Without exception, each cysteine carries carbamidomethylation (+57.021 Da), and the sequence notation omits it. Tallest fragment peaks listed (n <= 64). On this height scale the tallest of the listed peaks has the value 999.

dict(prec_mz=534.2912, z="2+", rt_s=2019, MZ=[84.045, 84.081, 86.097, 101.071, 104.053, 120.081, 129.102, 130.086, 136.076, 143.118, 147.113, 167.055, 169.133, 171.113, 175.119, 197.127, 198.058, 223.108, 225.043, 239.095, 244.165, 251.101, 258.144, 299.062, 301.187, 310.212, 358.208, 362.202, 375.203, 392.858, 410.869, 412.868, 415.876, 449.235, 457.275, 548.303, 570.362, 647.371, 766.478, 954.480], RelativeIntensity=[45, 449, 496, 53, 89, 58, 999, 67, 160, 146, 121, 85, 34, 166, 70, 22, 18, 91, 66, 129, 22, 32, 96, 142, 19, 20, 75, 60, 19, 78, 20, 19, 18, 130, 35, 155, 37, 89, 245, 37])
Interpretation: LGSYVVSSQK 99%
Mass error: +1.8 ppm
Explained intensity: 69%
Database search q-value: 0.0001
Protein's organism: Arabidopsis thaliana
Observed mass: 1066.568 Da
Residues the ladder does not order: S8-Q9
Fragment ions:
| m/z | ion |
|---|---|
| 84.045 | immonium Q-NH3 |
| 84.081 | immonium K-NH3 |
| 86.097 | immonium L/I |
| 101.071 | immonium Q |
| 129.102 | y1-H2O |
| 130.086 | y1-NH3 |
| 136.076 | immonium Y |
| 143.118 | a2 |
| 147.113 | y1 |
| 171.113 | b2 |
| 258.144 | b3 |
| 362.202 | y3 |
| 449.235 | y4 |
| 548.303 | y5 |
| 647.371 | y6 |
| 954.480 | y9 |
Further peaks fit a co-eluting peptide: AVKPVLVGGPK (2+), giving y2 244.165, y3 301.187, y4 358.208, y5 457.275, y6 570.362, y8 766.478

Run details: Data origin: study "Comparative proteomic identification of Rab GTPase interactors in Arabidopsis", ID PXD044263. Organism of origin: Arabidopsis thaliana. Experimental condition: strain: Col-0; material: roots; treatment: naphthyl acetic acid; dose: 5 µM; time: 3 days after treatment (17 days growth); medium: 0.3x Murashige and Skoog, 1% sucrose, liquid; extract: anti-GFP co-immunoprecipitation of crosslinked microsomes. The digest was prepared with trypsin. The instrument used was Q Exactive.